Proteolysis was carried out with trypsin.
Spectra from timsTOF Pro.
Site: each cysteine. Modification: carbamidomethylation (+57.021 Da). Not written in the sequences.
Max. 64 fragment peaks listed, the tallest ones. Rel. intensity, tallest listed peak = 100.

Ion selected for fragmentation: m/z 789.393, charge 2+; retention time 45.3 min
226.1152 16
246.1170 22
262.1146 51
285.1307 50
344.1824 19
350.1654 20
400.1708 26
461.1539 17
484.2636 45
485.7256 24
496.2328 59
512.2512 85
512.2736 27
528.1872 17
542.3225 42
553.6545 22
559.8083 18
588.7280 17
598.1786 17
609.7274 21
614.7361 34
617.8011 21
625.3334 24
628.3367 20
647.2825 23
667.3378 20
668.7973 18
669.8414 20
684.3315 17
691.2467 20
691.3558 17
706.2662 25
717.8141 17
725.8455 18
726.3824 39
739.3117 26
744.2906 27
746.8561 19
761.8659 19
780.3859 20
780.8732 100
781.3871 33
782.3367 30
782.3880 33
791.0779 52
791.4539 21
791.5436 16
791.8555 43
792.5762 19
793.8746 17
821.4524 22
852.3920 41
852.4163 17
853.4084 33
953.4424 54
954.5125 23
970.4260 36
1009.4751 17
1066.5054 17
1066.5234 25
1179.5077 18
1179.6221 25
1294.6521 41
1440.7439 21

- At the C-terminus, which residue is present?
  The residue is lysine (K).

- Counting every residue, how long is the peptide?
  Its length is 13 residues.

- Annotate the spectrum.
  * 780.8732 = precursor-NH3++
* 512.2512 = b4
* 496.2328 = y4
* 953.4424 = y8
* 285.1307 = b2
* 852.3920 = y7
* 726.3824 = b6
* 739.3117 = y6
* 1066.5234 = y9
* 1179.6221 = y10
* 625.3334 = b5
* 821.4524 = b7-H2O
* 780.3859 = precursor-H2O++

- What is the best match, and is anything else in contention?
  HFNIITINEFSDK
Probability: 0.99

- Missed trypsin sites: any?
  Zero missed sites.